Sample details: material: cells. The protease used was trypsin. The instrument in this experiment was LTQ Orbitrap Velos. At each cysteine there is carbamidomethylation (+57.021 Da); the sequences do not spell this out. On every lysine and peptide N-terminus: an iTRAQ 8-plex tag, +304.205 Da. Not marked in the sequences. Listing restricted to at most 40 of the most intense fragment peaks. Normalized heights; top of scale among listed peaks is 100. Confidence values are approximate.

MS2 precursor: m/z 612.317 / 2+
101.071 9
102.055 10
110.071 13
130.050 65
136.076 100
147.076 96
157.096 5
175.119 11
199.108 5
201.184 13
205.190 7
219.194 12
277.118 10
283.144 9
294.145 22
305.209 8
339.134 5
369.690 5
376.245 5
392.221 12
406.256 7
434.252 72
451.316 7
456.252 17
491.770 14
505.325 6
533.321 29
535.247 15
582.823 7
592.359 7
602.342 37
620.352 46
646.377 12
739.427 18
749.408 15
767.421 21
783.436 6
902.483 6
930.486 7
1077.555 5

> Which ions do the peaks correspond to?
{"136.076": "imm(Y)", "147.076": "y1", "434.252": "b1", "130.050": "y1-NH3", "620.352": "b3", "602.342": "b3-H2O", "533.321": "b2", "294.145": "y2", "767.421": "b4", "739.427": "a4", "749.408": "b4-H2O", "277.118": "y2-NH3", "101.071": "imm(Q)", "305.209": "cleaved tag", "930.486": "b5", "592.359": "a3", "406.256": "a1", "505.325": "a2", "1077.555": "b6"}

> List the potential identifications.
Q[+0.9840]VSFYFQ
P(correct): 0.99